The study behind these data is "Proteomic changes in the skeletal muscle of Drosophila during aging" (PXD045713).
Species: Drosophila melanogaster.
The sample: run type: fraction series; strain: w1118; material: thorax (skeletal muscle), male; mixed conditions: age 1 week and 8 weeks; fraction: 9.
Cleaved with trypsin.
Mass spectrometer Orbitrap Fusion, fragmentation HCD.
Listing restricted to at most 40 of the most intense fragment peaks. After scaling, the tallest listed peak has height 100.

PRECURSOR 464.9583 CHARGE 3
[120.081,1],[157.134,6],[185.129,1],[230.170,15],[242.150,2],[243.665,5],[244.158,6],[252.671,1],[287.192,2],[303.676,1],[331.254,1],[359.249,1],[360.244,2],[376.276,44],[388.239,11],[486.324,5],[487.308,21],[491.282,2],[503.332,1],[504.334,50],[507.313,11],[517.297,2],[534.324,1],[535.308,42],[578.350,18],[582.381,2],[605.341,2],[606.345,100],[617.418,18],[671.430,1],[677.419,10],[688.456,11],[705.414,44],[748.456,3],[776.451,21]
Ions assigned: 376.276 = y1+, 504.334 = y2+, 252.671 = y2++, 617.418 = y3+, 688.456 = y4+, 287.192 = b1+, 388.239 = b2+, 535.308 = b3+, 606.345 = b4+, 705.414 = b5+, 776.451 = b6+, 359.249 = y1-NH3+, 486.324 = y2-H2O+, 487.308 = y2-NH3+, 244.158 = y2-NH3++, 671.430 = y4-NH3+, 517.297 = b3-H2O+, 360.244 = a2+, 507.313 = a3+, 578.350 = a4+, 677.419 = a5+, 748.456 = a6+, 157.134 = internal AL-CO, 185.129 = internal AL, 242.150 = internal LQ, 120.081 = immonium F, 230.170 = intact tag
Candidate peptides:
- (tmt)-GTFAVALQK(tmt) (0.99)
Mods: a TMT 6/10/11-plex tag on the N-terminus and a TMT 6/10/11-plex tag on K9
Elemental formula: C59[13C]8H111N13[15N]2O16
Calculated mass: 1391.8542 Da
Mass error: -0.8 ppm
Explained intensity: 97%
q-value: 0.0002
Observed mass: 1391.853 Da